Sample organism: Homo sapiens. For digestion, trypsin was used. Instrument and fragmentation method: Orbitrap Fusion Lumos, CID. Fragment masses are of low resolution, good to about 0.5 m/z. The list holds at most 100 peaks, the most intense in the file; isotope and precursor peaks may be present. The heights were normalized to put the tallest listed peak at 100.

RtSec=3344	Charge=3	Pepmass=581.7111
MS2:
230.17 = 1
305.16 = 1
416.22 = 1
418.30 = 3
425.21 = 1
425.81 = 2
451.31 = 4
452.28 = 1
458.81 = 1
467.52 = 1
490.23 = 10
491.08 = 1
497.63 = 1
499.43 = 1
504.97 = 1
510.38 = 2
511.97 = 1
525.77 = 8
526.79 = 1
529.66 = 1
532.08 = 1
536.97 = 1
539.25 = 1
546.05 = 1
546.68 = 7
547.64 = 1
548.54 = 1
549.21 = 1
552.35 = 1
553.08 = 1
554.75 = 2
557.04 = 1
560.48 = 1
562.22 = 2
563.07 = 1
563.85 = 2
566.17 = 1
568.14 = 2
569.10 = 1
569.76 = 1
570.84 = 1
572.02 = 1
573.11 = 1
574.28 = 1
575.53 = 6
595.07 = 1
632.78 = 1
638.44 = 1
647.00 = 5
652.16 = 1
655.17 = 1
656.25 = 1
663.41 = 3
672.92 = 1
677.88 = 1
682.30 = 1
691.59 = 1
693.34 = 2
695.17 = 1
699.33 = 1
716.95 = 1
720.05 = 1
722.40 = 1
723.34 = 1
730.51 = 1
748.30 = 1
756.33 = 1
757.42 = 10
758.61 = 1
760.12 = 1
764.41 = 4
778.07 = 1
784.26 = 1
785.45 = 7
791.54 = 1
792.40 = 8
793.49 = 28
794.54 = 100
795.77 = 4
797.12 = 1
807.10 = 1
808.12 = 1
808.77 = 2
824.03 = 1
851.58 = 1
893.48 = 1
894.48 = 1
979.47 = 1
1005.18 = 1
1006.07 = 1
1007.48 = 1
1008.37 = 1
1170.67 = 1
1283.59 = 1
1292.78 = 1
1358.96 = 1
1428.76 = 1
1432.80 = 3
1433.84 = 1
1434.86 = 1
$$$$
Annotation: 418.30 (b1); 425.81 (b2++); 451.31 (y1); 452.28 (y1 isotope); 490.23 (b3++); 525.77 (b4++); 562.22 (y2-H2O); 647.00 (b6++); 663.41 (y6++); 693.34 (y3); 764.41 (y4)
Top candidate: (tmtpro)-LK(tmtpro)EALEK(tmtpro), good, 90%; alternatively (tmtpro)-IK(tmtpro)EAIEK(tmtpro), speculative, 5%
Modified residues: a TMTpro tag on the N-terminus, a TMTpro tag on K2 and a TMTpro tag on K7; Elemental formula: C61[13C]21H142N12[15N]6O21; Monoisotopic mass: 1742.1124 Da; Matched intensity: 16%; Bonds covered: 5 of 6; Precursor neutral mass: 1742.111 Da